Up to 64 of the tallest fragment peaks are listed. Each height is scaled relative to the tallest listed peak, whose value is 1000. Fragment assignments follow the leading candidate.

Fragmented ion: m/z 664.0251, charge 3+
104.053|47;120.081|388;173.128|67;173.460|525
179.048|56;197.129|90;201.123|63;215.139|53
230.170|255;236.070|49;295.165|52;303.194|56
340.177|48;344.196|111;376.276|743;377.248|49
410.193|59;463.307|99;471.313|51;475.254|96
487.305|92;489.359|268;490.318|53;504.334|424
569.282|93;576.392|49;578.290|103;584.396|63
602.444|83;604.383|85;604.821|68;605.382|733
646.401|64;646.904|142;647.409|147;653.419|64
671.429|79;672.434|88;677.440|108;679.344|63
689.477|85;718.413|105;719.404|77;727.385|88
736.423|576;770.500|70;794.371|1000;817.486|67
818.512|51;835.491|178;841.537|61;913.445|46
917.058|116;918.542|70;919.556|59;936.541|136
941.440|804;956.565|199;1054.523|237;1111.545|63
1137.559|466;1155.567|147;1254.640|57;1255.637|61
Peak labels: 376.276 = y1 +K[TMT6plex], 504.334 = y2 +Q, 605.382 = y3 +T, 303.194 = y3++, 736.423 = y4 +M, 835.491 = y5 +V, 936.541 = y6 +T, 475.254 = b2 +[TMT6plex]-MN, 679.344 = b4 +FG, 794.371 = b5 +D, 941.440 = b6 +F, 1054.523 = b7 +L, 1155.567 = b8 +T, 1254.640 = b9 +V, 487.305 = y2-NH3, 718.413 = y4-H2O, 817.486 = y5-H2O, 1137.559 = b8-H2O, 913.445 = a6, 173.128 = internal TV-CO, 197.129 = internal LT-H2O, 201.123 = internal TV, 215.139 = internal LT, 104.053 = imm(M), 120.081 = imm(F), 230.170 = cleaved tag, 1255.637 = b9 M+1
Best match: [TMT6plex]-MNFGDFLTVMTQK[TMT6plex]
Probability: 99%
Modifications: a TMT 6/10/11-plex tag on the N-terminus and a TMT 6/10/11-plex tag on K13
Molecular formula: C84[13C]8H146N18[15N]2O24S2
Calculated monoisotopic mass: 1989.0469 Da
Backbone bonds with an ion: 10 of 12
Source protein: Centrin-2 (CETN2, P41208)
Position in protein: 84-96
Species: Homo sapiens
Precursor neutral mass: 1989.053 Da
Residues whose order the peaks leave open: M1-N2, F3-G4

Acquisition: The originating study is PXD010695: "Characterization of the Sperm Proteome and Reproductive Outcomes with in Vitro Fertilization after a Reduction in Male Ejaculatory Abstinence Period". The sample material stems from Homo sapiens. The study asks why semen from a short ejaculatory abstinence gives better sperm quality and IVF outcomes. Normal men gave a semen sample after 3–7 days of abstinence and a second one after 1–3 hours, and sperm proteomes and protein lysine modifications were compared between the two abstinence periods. Proteins were cut into peptides with trypsin. Run on Orbitrap Fusion, fragmented with HCD.